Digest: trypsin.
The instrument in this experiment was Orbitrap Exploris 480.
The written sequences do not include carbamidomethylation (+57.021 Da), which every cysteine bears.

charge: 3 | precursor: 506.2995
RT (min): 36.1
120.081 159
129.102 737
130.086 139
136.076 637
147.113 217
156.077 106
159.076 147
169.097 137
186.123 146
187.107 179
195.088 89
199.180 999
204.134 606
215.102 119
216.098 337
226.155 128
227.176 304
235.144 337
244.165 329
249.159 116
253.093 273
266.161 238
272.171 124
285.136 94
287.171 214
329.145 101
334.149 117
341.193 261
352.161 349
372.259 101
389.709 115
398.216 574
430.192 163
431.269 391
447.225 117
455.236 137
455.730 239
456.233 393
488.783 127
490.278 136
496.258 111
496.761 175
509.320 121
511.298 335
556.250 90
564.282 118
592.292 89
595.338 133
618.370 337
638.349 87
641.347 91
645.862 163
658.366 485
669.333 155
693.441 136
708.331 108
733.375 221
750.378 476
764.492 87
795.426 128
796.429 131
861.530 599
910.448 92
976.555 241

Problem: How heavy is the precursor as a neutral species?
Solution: Take the m/z, subtract 1.00728, multiply what remains by 3, and you get 1515.877 Da.

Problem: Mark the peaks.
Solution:
* 147.113 = y1 +K
* 244.165 = y2 +P
* 372.259 = y3 +K
* 509.320 = y4 +H
* 693.441 = y6 +AL
* 861.530 = y8 +PA
* 431.269 = y8^2+
* 976.555 = y9 +D
* 488.783 = y9^2+
* 595.338 = y12^2+ +GGV
* 645.862 = y13^2+ +T
* 227.176 = b2 +LL
* 129.102 = y1-H2O
* 130.086 = y1-NH3
* 226.155 = y2-H2O
* 638.349 = b7-H2O
* 199.180 = a2
* 216.098 = internal-TGG
* 329.145 = internal-GGVD
* 490.278 = internal-PAALH
* 618.370 = internal-PAALHK

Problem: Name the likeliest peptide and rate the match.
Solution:
#1 LLTGGVDPAALHKPK (confidence 99%)